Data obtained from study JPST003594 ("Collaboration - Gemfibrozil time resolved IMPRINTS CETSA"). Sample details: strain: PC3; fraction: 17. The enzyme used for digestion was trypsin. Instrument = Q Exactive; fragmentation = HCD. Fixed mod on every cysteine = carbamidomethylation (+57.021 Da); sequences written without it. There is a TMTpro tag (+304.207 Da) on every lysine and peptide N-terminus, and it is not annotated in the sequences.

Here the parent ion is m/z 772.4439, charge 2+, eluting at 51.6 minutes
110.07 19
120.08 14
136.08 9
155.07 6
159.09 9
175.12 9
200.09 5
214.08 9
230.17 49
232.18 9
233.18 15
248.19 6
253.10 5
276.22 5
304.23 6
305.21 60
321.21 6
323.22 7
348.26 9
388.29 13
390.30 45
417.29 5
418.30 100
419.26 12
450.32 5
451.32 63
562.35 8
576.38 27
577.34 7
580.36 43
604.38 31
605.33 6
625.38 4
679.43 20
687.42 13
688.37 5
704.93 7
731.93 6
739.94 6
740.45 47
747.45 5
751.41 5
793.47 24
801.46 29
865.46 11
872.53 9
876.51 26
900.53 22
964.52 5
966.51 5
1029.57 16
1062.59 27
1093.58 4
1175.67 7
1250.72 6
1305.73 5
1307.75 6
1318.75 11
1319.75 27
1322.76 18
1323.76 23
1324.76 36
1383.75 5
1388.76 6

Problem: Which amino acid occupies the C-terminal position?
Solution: Lysine, written K.

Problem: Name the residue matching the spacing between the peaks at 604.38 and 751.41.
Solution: Gap of 147.03 observed, consistent with residue mass 147.04 for methionine (M) with oxidation.

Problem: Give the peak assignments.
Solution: 451.32 (y1), 580.36 (y2), 679.43 (y3), 793.47 (y4), 418.30 (b1), 604.38 (b2), 751.41 (b3), 865.46 (b4), 964.52 (b5), 1093.58 (b6), 562.35 (y2-H2O), 876.51 (y5-CH4SO), 1062.59 (y6-CH4SO), 687.42 (b3-CH4SO), 801.46 (b4-CH4SO), 900.53 (b5-CH4SO), 1029.57 (b6-CH4SO), 390.30 (a1), 576.38 (a2), 740.45 (p-CH4SO++), 159.09 (immonium W), 305.21 (cleaved tag)

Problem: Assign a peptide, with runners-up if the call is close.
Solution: LWM(+15.99)NVEK
Assignment confidence: 99%

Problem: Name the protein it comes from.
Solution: CUB domain-containing protein 1 (CDCP1, Q9H5V8), residues 407 to 413.

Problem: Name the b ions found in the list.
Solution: b1, b2, b3, b4, b5 and b6.

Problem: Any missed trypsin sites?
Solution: Count: 0.